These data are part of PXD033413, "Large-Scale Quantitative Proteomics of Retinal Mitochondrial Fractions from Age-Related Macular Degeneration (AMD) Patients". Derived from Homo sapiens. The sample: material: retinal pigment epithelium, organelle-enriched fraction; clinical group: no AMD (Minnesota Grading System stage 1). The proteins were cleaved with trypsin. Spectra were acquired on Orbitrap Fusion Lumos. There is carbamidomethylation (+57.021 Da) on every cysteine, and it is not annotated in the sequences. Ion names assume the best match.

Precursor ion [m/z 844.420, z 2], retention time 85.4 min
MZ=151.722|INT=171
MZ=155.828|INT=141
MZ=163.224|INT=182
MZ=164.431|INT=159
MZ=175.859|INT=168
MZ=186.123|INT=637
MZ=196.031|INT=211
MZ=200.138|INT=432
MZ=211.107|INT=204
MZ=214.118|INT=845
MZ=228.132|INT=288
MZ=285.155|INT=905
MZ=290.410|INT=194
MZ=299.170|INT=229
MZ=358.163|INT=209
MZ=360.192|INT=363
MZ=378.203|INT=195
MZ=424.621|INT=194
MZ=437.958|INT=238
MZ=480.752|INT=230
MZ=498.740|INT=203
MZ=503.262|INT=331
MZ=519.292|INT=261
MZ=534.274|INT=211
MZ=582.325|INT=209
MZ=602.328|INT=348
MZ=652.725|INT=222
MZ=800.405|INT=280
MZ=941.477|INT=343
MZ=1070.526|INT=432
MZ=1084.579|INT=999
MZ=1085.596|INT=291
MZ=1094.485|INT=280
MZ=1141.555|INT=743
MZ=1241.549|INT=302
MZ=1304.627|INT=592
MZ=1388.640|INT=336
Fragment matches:
  519.292 y4
  941.477 y8
  1070.526 y9
  1141.555 y10
  1304.627 y11
  214.118 b2
  285.155 b3
  186.123 a2
Assignment: NVAVYAESATYCLVK
Estimated probability: 0.99
Matched intensity: 38%
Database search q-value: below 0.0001
From protein: Glycerol-3-phosphate acyltransferase 1, mitochondrial (GPAM, Q9HCL2)
Protein positions: 766-780
Residues the ladder does not order: N1-V2, S8-Y11, C12-K15